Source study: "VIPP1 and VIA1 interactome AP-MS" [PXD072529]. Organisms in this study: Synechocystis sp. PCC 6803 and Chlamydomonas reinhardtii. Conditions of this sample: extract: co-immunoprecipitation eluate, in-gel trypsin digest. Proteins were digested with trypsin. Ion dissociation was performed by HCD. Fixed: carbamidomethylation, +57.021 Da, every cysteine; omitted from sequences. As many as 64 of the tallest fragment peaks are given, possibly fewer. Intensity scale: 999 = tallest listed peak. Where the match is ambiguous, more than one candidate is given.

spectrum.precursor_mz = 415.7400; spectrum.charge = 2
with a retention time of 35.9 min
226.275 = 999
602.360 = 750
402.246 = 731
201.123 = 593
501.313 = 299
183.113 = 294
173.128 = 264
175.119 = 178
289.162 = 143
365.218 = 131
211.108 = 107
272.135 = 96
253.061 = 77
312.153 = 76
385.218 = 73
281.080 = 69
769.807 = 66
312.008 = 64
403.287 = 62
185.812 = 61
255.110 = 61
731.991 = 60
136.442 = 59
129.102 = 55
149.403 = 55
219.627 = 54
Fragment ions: y1 (175.119), a2 (201.123), b2-H2O (211.108), y2-NH3 (272.135), y2 (289.162), b3-H2O (312.153), y3-NH3 (385.218), y3 (402.246), y4 (501.313), y5 (602.360)
Peptide call: EVTVLNR
Reliability: 0.98
Other possibilities: -
Formula: C35H63N11O12
Calculated monoisotopic mass: 829.4658 Da
Mass error: -0.4 ppm
Intensity explained: 56%
Bond coverage: 5 of 6
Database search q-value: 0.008
Protein: Glutamyl-tRNA reductase (HemA, Q9FPR7)
Position in protein: 289-295
Measured neutral mass: 829.465 Da
Order taken from the database: E1-V2